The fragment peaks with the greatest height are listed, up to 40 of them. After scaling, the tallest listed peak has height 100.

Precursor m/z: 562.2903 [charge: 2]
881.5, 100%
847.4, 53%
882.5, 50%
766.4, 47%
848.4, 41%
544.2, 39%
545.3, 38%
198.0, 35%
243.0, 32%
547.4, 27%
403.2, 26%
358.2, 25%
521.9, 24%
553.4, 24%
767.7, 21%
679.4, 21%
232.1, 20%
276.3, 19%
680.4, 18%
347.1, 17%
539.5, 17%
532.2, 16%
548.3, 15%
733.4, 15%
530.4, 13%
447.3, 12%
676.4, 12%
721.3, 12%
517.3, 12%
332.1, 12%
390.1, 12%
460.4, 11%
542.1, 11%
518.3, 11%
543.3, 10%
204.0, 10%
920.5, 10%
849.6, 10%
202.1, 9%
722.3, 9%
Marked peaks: 204.0: y(2) +GK, 332.1: y(3) +Q, 403.2: y(4) +A, 679.4: y(6) +LY, 766.4: y(7) +S, 881.5: y(8) +D, 243.0: b(2) +[+57.0215]-GK, 358.2: b(3) +D, 721.3: b(6) +SLY, 920.5: b(8) +AQ, 530.4: a(5), 553.4: prec-H2O²⁺, 882.5: y(8) isotope
Match: [+57.0215]-GKDSLYAQGK
P(correct): 70%
Also possible: other (confidence 30%)
Precursor neutral mass: 1122.566 Da

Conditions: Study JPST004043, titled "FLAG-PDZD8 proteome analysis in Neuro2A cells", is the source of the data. The sample derives from Mus musculus. The study identifies proteins that bind PDZD8 in mouse Neuro2A cells. FLAG-PDZD8 complexes were purified with anti-FLAG antibody from cells stably expressing FLAG-PDZD8 or a control vector, and peptides found in the control were subtracted from those in the FLAG-PDZD8 pull-down. The sample: strain: Neuro2A; material: anti-FLAG immunoprecipitate from whole cell extract; extract: anti-FLAG affinity purification, SDS-PAGE. Proteolytic enzyme: trypsin. The instrument in this experiment was LTQ Orbitrap. Fragment m/z values are accurate only to about 0.5.